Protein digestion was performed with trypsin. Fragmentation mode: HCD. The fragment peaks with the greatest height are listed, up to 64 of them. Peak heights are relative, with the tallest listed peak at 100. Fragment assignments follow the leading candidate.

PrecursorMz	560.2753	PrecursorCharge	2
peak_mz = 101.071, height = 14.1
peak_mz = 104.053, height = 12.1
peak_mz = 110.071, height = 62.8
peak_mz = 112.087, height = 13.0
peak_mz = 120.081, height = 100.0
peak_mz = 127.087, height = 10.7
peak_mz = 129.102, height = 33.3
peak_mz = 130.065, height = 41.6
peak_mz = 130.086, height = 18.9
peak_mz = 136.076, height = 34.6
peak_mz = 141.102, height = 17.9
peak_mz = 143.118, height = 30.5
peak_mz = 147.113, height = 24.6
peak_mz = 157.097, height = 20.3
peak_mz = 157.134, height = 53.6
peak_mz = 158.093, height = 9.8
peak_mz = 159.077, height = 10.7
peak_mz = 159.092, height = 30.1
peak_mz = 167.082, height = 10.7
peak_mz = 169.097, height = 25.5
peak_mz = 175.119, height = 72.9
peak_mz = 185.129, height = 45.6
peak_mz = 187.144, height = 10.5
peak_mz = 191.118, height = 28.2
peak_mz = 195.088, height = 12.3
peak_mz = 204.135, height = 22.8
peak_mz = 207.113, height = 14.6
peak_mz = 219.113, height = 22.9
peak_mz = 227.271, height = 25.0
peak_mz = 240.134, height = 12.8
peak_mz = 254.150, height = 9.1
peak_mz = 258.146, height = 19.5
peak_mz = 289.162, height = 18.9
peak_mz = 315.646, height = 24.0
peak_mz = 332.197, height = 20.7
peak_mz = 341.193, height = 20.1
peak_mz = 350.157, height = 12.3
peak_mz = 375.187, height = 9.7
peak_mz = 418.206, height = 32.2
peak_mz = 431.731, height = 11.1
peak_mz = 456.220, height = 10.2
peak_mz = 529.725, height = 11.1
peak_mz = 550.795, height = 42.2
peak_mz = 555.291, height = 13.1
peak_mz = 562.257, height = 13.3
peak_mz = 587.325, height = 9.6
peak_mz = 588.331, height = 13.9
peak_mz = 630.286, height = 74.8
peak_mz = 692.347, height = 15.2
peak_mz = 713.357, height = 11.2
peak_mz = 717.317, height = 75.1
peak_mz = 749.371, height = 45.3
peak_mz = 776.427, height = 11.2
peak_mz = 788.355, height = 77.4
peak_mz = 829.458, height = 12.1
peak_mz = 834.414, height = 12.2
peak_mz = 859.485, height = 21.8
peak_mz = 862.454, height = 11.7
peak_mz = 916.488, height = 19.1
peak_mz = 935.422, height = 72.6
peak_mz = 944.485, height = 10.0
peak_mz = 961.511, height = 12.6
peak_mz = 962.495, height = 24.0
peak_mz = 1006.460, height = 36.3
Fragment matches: 175.119 -> y1; 289.162 -> y2; 418.206 -> y3; 630.286 -> y5; 315.646 -> y5^2+; 717.317 -> y6; 788.355 -> y7; 935.422 -> y8; 1006.460 -> y9; 185.129 -> b2; 332.197 -> b3; 587.325 -> b6; 158.093 -> y1-17; 350.157 -> y6-18^2+; 157.134 -> a2; 159.077 -> int AS; 191.118 -> int AF-28; 219.113 -> int AF; 112.087 -> imm(R-17); 120.081 -> imm(F)
Rank 1: IAFASPDENR
Match probability: 99%
Other contenders: nothing close
Modified residues: none; Theoretical neutral mass: 1118.5356 Da; Mass error: +0.4 ppm; Share of listed intensity explained: 48%; Bonds covered: 9 of 9; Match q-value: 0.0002; Measured neutral mass: 1118.536 Da; Residues whose order the peaks leave open: none